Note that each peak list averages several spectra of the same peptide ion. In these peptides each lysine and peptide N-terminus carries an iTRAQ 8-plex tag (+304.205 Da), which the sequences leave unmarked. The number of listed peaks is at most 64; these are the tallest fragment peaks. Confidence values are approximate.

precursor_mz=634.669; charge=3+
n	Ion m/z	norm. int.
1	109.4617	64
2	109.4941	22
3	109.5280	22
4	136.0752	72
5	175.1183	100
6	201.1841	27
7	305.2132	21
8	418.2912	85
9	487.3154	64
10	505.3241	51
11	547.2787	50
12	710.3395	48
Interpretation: ISPLDNTFYGLSDR
Certainty: 0.90
Lower-ranked matches: n/a
Modified residues: only the fixed ones
Elemental formula: C78[13C]7H132N21[15N]O27
Matched intensity: 78%
Source protein: Protein BTR1 (BTR1, Q9LZ82)
Location: 156-169
Protein's organism: Arabidopsis thaliana
Stretches of unproven order: P3-F8, G10-D13
Assignments: 136.0752 -> imm(Y); 175.1183 -> y1; 305.2132 -> cleaved tag; 418.2912 -> b1; 487.3154 -> b2-H2O; 505.3241 -> b2; 547.2787 -> y5; 710.3395 -> y6

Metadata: organism=Arabidopsis thaliana. Peptides were fragmented with HCD.